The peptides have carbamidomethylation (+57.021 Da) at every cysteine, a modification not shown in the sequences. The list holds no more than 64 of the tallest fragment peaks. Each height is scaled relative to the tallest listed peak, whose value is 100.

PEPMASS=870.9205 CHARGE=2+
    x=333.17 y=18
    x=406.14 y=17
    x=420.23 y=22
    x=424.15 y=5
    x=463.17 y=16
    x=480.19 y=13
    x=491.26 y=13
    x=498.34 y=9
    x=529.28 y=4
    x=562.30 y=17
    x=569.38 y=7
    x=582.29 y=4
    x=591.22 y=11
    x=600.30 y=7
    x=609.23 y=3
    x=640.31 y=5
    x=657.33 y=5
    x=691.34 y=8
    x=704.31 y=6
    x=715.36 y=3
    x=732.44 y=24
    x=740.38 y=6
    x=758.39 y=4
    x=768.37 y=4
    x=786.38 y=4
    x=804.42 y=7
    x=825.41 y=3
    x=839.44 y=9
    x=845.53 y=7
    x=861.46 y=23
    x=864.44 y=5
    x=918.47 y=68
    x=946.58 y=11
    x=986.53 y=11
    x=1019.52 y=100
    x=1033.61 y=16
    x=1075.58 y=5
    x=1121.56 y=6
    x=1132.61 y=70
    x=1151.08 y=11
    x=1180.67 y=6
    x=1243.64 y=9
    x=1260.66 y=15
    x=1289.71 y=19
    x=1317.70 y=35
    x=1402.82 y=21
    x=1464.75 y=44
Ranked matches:
1. EM[Oxidation]FGQLTGGLEAAWSK | very high
Modifications: oxidation on M2
Calculated mass: 1739.8189 Da
Intensity explained: 68%
Backbone bonds with an ion: 12 of 15
Specificity: one end was not made by the enzyme
Residues whose order the peaks leave open: E1-M2, W14-K16
Explained peaks:
- 1019.52: y10
- 1132.61: y11
- 918.47: y9
- 1464.75: y14
- 1317.70: y13
- 861.46: y8
- 420.23: y3
- 406.14: b3-18
- 562.30: y5
- 463.17: b4-18
- 1260.66: y12
- 491.26: y4
- 480.19: internal M[Oxidation]FGQ
- 591.22: b5-18
- 1243.64: y12-17
- 691.34: y6
- 804.42: y7
- 704.31: b6-18
- 424.15: b3
- 609.23: b5

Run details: Species sampled: Arabidopsis thaliana. Sample conditions: strain: Col-0; time: 2.5 weeks growth; medium: soil, 16 hour photoperiod. The protein sample was treated with trypsin for digestion. The data come from Q Exactive.